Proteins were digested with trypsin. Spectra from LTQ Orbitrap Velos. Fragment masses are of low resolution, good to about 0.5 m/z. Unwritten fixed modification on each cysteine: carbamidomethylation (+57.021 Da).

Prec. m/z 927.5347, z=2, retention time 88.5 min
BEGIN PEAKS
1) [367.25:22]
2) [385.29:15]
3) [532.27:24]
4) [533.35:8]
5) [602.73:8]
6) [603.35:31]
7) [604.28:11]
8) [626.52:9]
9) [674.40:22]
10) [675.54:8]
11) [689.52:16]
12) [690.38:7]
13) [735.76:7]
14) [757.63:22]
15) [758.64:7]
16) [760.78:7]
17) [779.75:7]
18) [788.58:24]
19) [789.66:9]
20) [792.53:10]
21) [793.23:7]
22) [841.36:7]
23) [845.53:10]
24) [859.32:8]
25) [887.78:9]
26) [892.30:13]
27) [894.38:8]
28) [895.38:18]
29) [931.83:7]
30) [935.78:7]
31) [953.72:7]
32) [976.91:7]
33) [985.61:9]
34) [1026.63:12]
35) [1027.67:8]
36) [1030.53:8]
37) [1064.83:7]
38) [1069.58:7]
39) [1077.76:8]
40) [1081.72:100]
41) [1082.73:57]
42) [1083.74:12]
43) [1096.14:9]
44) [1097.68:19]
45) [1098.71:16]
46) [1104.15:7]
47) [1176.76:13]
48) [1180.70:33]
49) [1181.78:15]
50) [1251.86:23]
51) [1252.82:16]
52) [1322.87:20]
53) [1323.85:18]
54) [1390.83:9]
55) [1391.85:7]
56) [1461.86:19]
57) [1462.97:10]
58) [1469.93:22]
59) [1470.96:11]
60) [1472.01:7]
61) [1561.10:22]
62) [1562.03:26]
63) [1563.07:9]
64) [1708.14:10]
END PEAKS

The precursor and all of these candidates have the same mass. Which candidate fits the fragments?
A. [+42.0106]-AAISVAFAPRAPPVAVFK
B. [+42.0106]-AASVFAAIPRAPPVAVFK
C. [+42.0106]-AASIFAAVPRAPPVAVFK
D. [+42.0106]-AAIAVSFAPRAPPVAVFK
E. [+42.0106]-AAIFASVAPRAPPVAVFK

Candidate C, [+42.0106]-AASIFAAVPRAPPVAVFK. Count the b and y ions that match: 11 for A, 8 for B, 18 for C, 8 for D and 11 for E.

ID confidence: near certain
Labelled peaks: b4-H2O (367.25) | b4 (385.29) | b5 (532.27) | b5 isotope (533.35) | b6 (603.35) | b6 isotope (604.28) | y12(2+) (626.52) | b7 (674.40) | b7 isotope (675.54) | y14(2+) (735.76) | y7 (757.63) | y7 isotope (758.64) | b10 (1026.63) | b10 isotope (1027.67) | y10-NH3 (1064.83) | a11 (1069.58) | y10 (1081.72) | y10 isotope (1082.73) | b11 (1097.68) | b11 isotope (1098.71) | b12-H2O (1176.76) | y11 (1180.70) | y11 isotope (1181.78) | y12 (1251.86) | y12 isotope (1252.82) | y13 (1322.87) | y13 isotope (1323.85) | b14 (1390.83) | b14 isotope (1391.85) | b15 (1461.86) | b15 isotope (1462.97) | y14 (1469.93) | y14 isotope (1470.96) | b16 (1561.10) | b16 isotope (1562.03) | b17 (1708.14)